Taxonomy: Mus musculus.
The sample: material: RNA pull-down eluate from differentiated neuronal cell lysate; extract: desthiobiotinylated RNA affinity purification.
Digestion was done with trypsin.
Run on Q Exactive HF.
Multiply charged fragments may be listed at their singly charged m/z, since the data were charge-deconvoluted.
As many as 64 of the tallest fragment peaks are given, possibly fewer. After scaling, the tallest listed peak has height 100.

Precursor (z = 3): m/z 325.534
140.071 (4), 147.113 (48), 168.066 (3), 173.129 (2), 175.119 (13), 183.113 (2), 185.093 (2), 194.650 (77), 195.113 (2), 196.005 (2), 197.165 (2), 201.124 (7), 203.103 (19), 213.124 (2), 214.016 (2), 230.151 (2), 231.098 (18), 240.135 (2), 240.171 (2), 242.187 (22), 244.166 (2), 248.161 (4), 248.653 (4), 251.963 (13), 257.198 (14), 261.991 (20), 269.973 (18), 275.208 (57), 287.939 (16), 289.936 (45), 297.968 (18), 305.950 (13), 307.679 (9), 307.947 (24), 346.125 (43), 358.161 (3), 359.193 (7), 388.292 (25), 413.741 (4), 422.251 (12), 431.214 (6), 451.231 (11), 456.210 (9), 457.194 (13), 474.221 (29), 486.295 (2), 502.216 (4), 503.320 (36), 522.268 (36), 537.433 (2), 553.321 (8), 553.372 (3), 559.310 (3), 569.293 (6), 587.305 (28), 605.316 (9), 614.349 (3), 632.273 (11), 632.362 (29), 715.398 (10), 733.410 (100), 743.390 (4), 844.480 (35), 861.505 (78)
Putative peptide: IKTEDIKK [99%]
PTMs: none
Matched intensity: 67%
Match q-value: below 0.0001
Source protein: DNA topoisomerase 1 (Top1, Q04750)
Position in protein: 154-161
Organism: Mus musculus
Precursor neutral mass: 973.580 Da
Stretches of unproven order: none
Peak labels: 147.11 [y_1], 275.21 [y_2], 388.29 [y_3], 194.65 [y_3^2], 503.32 [y_4], 632.36 [y_5], 733.41 [y_6], 861.51 [y_7], 242.19 [b_2], 587.31 [b_5], 257.20 [y_2-H2O], 486.30 [y_4-NH3], 614.35 [y_5-H2O], 307.68 [y_5-H2O^2], 715.40 [y_6-H2O], 844.48 [y_7-NH3], 422.25 [y_7-H2O^2], 569.29 [b_5-H2O], 559.31 [a_5], 203.10 [int(TE-CO)], 230.15 [int(KT)], 231.10 [int(TE)], 346.13 [int(TED)], 358.16 [int(EDI)], 359.19 [int(KTE)], 474.22 [int(KTED)]